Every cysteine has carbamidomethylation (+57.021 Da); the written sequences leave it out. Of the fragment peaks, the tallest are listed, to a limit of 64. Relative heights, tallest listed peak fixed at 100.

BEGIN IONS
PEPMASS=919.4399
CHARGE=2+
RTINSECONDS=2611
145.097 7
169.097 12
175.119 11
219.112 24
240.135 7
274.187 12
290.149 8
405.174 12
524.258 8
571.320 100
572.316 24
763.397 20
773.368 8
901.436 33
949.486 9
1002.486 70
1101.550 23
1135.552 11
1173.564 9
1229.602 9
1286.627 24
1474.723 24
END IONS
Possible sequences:
- FAADFGGAVTGASDPAEVR, probability 99%
Mods: none; Share of listed intensity explained: 74%; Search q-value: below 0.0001; From protein: Patatin-like phospholipase (RAM_01250, A0A9R0U5P3); Position in protein: 77-95; Protein's organism: Amycolatopsis mediterranei; Precursor neutral mass: 1836.865 Da
Fragment annotation:
169.10 → int PA
175.12 → y1+
219.11 → b2+
274.19 → y2+
290.15 → b3+
405.17 → b4+
571.32 → y5+
773.37 → y7+
901.44 → y9+
1002.49 → y10+
1101.55 → y11+
1229.60 → y13+
1286.63 → y14+

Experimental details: Species: Amycolatopsis mediterranei S699. Experimental condition: material: cells. Digestion protease: trypsin. Tandem mass spectra were obtained on Q Exactive.